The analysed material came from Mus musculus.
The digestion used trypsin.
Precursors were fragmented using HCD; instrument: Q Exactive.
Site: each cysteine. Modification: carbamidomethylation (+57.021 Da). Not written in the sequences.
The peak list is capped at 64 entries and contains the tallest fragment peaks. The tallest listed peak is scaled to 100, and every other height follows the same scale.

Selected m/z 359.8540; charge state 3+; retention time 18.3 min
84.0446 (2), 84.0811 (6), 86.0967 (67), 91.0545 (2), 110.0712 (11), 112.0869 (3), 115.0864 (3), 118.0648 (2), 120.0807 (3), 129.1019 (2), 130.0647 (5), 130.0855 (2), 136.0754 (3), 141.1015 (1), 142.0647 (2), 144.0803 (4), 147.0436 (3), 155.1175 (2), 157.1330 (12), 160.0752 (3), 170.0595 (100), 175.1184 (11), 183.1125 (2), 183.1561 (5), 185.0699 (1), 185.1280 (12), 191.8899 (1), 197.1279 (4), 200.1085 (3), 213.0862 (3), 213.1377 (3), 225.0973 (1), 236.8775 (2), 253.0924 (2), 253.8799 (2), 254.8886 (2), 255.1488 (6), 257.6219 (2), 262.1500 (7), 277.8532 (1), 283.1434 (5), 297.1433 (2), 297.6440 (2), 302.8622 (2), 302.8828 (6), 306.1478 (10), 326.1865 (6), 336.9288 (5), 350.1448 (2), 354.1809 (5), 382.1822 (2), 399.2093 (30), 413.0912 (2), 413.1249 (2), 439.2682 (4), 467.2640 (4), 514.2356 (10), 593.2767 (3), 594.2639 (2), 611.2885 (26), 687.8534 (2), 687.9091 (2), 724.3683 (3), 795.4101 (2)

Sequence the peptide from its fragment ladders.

A neutral mass of 1076.540 Da follows from the precursor at m/z 359.8540 with charge 3+.

y ions: C-terminus first, starting mass water plus a proton (19.018):
y1 175.1184: +156.1006 = R
y2 262.1500: +87.0316 = S
y3 399.2093: +137.0593 = H
y4 514.2356: +115.0263 = D
y5 611.2885: +97.0529 = P
Spacing between the final y ion and MH+: 466.26 = an unresolved gap

b series from the N-terminal end, starting value H+ (1.007):
b1 84.0446: +83.0373 = G with the terminal +26.02
b2 197.1279: +113.0833 = L/I

From b 197.1279, y 611.2885 and the neutral mass: 270.14 = perhaps N + R (order unknown)

Result: [+26.0157]-GL<270.14>PDHSR, incomplete where a mass is shown. L stands for leucine or isoleucine, which have the same mass.

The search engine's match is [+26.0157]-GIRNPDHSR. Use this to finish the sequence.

Gap 270.14 -> RN (270.144)
The whole peptide comes to 1076.548 Da, against 1076.540 measured.

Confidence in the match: 90%
Peak assignments: 84.0446 [b1], 86.0967 [imm. L/I], 110.0712 [imm. H], 112.0869 [imm. R-NH3], 175.1184 [y1], 197.1279 [b2], 200.1085 [y3^2], 213.0862 [internal PD], 225.0973 [internal HS], 253.0924 [internal DH], 257.6219 [y4^2], 262.1500 [y2], 297.1433 [y5-H2O^2], 306.1478 [y5^2], 350.1448 [internal PDH], 354.1809 [parent-NH3^3], 382.1822 [y3-NH3], 399.2093 [y3], 514.2356 [y4], 593.2767 [y5-H2O], 594.2639 [y5-NH3], 611.2885 [y5]